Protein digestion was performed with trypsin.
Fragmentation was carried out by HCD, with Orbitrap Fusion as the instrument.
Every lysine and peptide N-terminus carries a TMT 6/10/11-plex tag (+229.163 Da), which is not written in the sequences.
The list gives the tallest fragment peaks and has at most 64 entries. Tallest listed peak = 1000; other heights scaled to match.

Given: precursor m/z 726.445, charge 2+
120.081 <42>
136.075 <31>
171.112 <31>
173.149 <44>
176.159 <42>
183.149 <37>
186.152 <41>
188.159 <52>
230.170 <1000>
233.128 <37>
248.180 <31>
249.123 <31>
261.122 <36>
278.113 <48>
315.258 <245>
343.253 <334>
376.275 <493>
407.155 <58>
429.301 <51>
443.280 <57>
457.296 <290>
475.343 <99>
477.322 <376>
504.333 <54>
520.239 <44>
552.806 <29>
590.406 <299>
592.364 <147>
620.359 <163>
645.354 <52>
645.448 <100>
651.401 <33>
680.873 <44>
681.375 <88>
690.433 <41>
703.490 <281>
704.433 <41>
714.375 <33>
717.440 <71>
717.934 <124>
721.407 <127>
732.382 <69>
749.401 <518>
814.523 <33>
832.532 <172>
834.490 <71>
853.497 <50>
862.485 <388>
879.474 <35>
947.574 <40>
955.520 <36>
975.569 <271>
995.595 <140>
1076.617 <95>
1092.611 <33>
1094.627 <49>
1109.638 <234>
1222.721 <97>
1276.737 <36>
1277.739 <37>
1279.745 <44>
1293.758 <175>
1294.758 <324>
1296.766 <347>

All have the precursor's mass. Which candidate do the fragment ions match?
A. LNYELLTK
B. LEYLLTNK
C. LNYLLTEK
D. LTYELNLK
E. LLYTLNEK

Result: A, LNYELLTK. Matching b and y ions: 14 for A, 4 for B, 9 for C, 4 for D and 5 for E.

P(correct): 99%
Fragment matches: immonium Y (136.075) | tag ion (230.170) | int NY (278.113) | a1+ (315.258) | b1+ (343.253) | y1+ (376.275) | int NYE (407.155) | a2+ (429.301) | b2+ (457.296) | y2+ (477.322) | int NYEL (520.239) | y3+ (590.406) | a3+ (592.364) | b3+ (620.359) | y4+ (703.490) | p-H2O++ (717.440) | p-NH3++ (717.934) | a4+ (721.407) | b4+ (749.401) | y5-H2O+ (814.523) | y5+ (832.532) | a5+ (834.490) | b5+ (862.485) | a6+ (947.574) | b6+ (975.569) | y6+ (995.595) | b7+ (1076.617) | y7-NH3+ (1092.611) | y7+ (1109.638)